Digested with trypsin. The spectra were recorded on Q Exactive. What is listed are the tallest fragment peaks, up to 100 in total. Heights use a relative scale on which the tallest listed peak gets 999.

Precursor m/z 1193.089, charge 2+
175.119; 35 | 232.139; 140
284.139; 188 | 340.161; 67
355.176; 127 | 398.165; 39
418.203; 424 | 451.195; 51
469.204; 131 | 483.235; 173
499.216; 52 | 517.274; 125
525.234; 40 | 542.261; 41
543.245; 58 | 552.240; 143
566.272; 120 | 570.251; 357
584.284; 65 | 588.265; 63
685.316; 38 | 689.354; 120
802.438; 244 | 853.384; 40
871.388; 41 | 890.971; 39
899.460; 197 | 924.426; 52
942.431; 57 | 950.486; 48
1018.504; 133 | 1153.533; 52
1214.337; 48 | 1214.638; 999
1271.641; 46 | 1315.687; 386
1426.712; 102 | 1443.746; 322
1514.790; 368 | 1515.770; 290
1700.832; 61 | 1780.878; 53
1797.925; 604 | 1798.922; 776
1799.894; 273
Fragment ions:
mz,ion
175.12,y_1
232.14,y_2
284.14,int. PW
340.16,b_5-H2O
355.18,int. PWA
418.20,y_4
469.20,b_6-H2O
483.24,int. PWAQ
517.27,y_5
570.25,b_7-H2O
584.28,int. PWAQT
588.27,b_7
685.32,b_8
689.35,y_7
802.44,y_8
853.38,b_9-H2O
871.39,b_9
899.46,y_17(2+)
924.43,b_10-H2O
942.43,b_10
1018.50,y_10
1153.53,b_12-H2O
1214.64,y_12
1315.69,y_13
1426.71,y_14-NH3
1443.75,y_14
1514.79,y_15
1700.83,y_16
1780.88,y_17-NH3
1797.93,y_17
1798.92,y_17 iso1
Rank 1: AAGGTETPWAQTPVTDLTAVGEGR (very high, 99%)
Formula: C102H161N29O37
Calculated monoisotopic mass: 2384.1608 Da
Bond coverage: 13 of 23
Precursor neutral mass: 2384.163 Da
Residues the ladder does not order: A1-T7, P13-V14, T15-D16, T18-A19, G21-E22